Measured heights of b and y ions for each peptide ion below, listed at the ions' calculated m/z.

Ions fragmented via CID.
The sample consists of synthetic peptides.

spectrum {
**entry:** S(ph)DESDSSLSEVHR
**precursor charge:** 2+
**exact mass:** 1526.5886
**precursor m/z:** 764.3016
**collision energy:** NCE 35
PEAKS
623.2889	100 (y11++)
627.3209	92 (y5)
680.8024	70 (y12++)
914.4690	66 (y8)
614.1342	58 (b5)
740.4050	42 (y6)
411.2463	36 (y3)
827.4370	34 (y7)
540.2889	33 (y4)
312.1779	32 (y2)
1116.5280	29 (y10)
1117.3569	16 (b10)
457.7382	15 (y8++)
1029.4960	15 (y9)
412.0752	14 (b3)
1353.4843	14 (b12)
701.1662	13 (b6)
515.2516	6 (y9++)
901.2823	6 (b8)
677.2457	4 (b12++)
788.1982	3 (b7)
1216.4253	3 (b11)
283.0326	2 (b2)
414.2221	2 (y7++)
499.1072	2 (b4)
}

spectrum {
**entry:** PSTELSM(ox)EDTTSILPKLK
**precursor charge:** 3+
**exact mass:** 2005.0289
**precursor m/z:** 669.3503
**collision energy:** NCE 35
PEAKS
911.4794	100 (y16++)
485.3446	73 (y4)
739.8922	63 (y13++)
954.9954	59 (y17++)
598.4286	54 (y5)
796.4342	53 (y14++)
798.5447	47 (y7)
860.9555	34 (y15++)
711.5127	29 (y6)
528.2664	22 (b5)
696.3762	22 (y12++)
899.5924	19 (y8)
450.2999	15 (y8++)
500.8237	12 (y9++)
558.3372	12 (y10++)
1006.4034	12 (b9)
415.1823	10 (b4)
1000.6401	10 (y9)
615.2985	8 (b6)
622.8585	8 (y11++)
762.3339	8 (b7)
930.4690	8 (b17++)
873.9269	7 (b16++)
891.3764	7 (b8)
399.7760	5 (y7++)
1107.4510	5 (b10)
260.1969	3 (y2)
286.1397	3 (b3)
299.7180	3 (y5++)
388.2918	3 (y3)
1115.6670	3 (y10)
1295.5308	3 (b12)
1208.4988	2 (b11)
1244.7096	2 (y11)
1408.6149	2 (b13)
1521.6989	2 (b14)
}

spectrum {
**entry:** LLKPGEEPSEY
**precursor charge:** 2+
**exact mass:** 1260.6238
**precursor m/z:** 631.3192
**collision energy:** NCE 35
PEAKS
907.3680	100 (y8)
1035.4629	27 (y9)
767.4298	20 (b7)
495.2086	19 (y4)
540.7822	14 (b10++)
355.2704	8 (b3)
1080.5571	7 (b10)
227.1754	6 (b2)
518.2351	5 (y9++)
574.7772	4 (y10++)
638.3872	4 (b6)
951.5146	3 (b9)
509.3446	2 (b5)
864.4825	2 (b8)
311.1237	1 (y2)
398.1558	1 (y3)
476.2609	1 (b9++)
624.2512	1 (y5)
753.2938	1 (y6)
810.3152	1 (y7)
}

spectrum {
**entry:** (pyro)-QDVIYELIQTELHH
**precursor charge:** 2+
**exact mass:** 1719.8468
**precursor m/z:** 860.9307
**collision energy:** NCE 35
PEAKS
731.3246	100 (b6)
877.4526	87 (y7)
764.3686	84 (y6)
990.5367	78 (y8)
747.9012	71 (y12++)
439.2187	70 (b4)
1119.5793	67 (y9)
844.4087	62 (b7)
602.2820	58 (b5)
636.3100	56 (y5)
641.8250	47 (y10++)
1282.6426	46 (y10)
406.2197	45 (y3)
957.4928	29 (b8)
698.3670	25 (y11++)
293.1357	24 (y2)
535.2623	23 (y4)
1565.7845	16 (b13)
1186.5990	15 (b10)
326.1347	4 (b3)
495.7720	4 (y8++)
1085.5514	3 (b9)
1428.7257	1 (b12)
}

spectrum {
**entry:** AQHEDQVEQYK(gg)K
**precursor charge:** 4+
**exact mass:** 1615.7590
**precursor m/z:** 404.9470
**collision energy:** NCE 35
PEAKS
454.7455	100 (y6++)
389.2507	73 (y2)
552.3140	54 (y3)
469.2041	52 (b8++)
291.1194	48 (b5++)
355.1486	42 (b6++)
533.2334	36 (b9++)
709.2900	35 (b6)
680.3726	33 (y4)
340.6899	32 (y4++)
303.4994	28 (y6+++)
473.2284	27 (y10+++)
581.2314	23 (b5)
518.7747	22 (y7++)
515.9146	18 (y11+++)
147.1128	13 (y1)
200.1030	12 (b2)
346.1856	11 (y7+++)
466.2045	11 (b4)
276.6606	10 (y3++)
384.5279	10 (y8+++)
808.3584	10 (b7)
337.1619	9 (b3)
130.4218	8 (y2+++)
809.4152	7 (y5)
614.7651	6 (b10++)
427.5421	5 (y9+++)
233.6059	3 (b4++)
184.7762	2 (y3+++)
227.4624	2 (y4+++)
404.6828	2 (b7++)
576.2882	2 (y8++)
773.3682	2 (y11++)
937.4010	2 (b8)
735.8340	1 (b11++)
}

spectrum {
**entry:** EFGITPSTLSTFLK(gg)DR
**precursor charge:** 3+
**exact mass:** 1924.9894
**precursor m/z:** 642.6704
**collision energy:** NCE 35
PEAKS
740.3937	100 (y12++)
689.8699	28 (y11++)
825.4465	12 (y14++)
796.9358	3 (y13++)
532.2838	1 (y3)
}

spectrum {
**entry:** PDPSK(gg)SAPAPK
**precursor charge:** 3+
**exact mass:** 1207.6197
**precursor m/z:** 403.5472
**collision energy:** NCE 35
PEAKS
412.2554	100 (y4)
244.1656	10 (y2)
206.6314	7 (y4++)
363.6745	5 (b6++)
570.3246	5 (y6)
213.0870	4 (b2)
320.1585	3 (b5++)
483.2926	3 (y5)
310.1397	2 (b3)
498.7773	2 (y9++)
797.3788	2 (b7)
639.3097	1 (b5)
726.3417	1 (b6)
}